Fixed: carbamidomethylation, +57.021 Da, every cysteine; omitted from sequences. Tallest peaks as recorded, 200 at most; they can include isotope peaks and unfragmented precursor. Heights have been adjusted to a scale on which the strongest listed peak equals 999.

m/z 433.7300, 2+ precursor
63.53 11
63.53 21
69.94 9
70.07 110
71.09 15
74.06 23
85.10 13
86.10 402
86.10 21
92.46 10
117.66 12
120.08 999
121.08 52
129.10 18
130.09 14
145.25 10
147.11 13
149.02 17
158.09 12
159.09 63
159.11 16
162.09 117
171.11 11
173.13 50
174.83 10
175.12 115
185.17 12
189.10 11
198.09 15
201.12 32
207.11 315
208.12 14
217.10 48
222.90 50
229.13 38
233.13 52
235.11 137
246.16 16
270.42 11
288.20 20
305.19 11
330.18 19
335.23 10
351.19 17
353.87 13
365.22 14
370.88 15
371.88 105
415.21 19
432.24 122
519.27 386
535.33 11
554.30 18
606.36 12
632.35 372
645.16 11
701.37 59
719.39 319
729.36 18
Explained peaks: 120.08 [imm(F)], 86.10 [imm(L/I)], 519.27 [y4], 632.35 [y5], 719.39 [y6], 207.11 [a2], 235.11 [b2], 175.12 [y1], 159.09 [imm(W)], 701.37 [y6-H2O], 121.08 [imm(F) iso1], 173.13 [int(SL-CO)], 217.10 [b2-H2O], 229.13 [y2-NH3], 201.12 [int(SL)], 330.18 [b3-H2O], 415.21 [y3-NH3], 351.19 [y6-H2O²⁺], 246.16 [y2], 208.12 [a2 iso1], 158.09 [y1-NH3]
Candidate: FSLSWAR
ID confidence: very strong
Modifications: none
Formula: C41H59N11O10
Error: +0.9 ppm
Intensity explained: 78%
Cleavages seen: 5 of 6

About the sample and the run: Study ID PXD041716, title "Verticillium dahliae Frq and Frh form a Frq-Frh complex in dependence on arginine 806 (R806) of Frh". Origin (species): Verticillium dahliae JR2. Conditions of this sample: strain: JR2; material: mycelium; medium: simulated xylem medium; time: 2 days; extract: GFP pull-down eluate. Enzymatic digestion was performed using trypsin. The data come from Q Exactive HF. Fragments with a clear isotope pattern were recalculated as singly charged ions.